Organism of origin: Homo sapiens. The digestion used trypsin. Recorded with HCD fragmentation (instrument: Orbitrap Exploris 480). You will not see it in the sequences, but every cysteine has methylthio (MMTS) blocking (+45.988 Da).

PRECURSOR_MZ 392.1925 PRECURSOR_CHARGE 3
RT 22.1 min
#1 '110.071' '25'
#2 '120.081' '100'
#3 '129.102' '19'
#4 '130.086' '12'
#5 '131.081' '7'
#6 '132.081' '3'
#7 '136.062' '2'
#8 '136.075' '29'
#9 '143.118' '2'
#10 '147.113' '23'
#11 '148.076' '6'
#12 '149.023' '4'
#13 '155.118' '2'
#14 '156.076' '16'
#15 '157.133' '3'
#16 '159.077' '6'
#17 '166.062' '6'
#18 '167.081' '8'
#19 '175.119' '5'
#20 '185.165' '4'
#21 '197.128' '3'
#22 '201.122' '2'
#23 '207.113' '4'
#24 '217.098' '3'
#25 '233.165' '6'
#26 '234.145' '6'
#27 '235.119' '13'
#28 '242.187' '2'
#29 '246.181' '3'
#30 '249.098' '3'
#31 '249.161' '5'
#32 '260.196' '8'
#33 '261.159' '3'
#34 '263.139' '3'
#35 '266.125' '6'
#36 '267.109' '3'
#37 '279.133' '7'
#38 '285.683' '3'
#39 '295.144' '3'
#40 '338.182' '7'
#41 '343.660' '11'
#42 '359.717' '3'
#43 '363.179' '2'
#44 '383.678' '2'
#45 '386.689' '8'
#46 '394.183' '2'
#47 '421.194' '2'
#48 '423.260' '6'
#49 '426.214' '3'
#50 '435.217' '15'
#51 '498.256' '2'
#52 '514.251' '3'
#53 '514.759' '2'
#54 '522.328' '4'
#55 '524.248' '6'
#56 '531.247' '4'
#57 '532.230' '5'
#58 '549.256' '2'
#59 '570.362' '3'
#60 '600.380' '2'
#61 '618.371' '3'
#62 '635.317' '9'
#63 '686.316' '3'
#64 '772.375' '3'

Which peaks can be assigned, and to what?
{"147.113": "y1", "234.145": "y2", "498.256": "y4", "635.317": "y5", "772.375": "y6", "386.689": "y6^2", "435.217": "y7^2", "514.251": "y9^2", "129.102": "y1-H2O", "130.086": "y1-NH3", "426.214": "y7-H2O^2", "217.098": "b2-H2O", "207.113": "a2", "131.081": "internal-SA-CO", "159.077": "internal-SA", "235.119": "internal-PH", "110.071": "imm(H)", "120.081": "imm(F)", "136.075": "imm(Y)"}

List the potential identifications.
FSAPHHTYSK
Estimated confidence: firm, 99%

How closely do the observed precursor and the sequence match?
Compared with the calculated m/z (392.1928), the error amounts to -0.9 ppm.

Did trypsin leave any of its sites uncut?
There are none.

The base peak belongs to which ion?
The peak at m/z 120.081 is the ion imm(F), which here means the immonium ion of phenylalanine.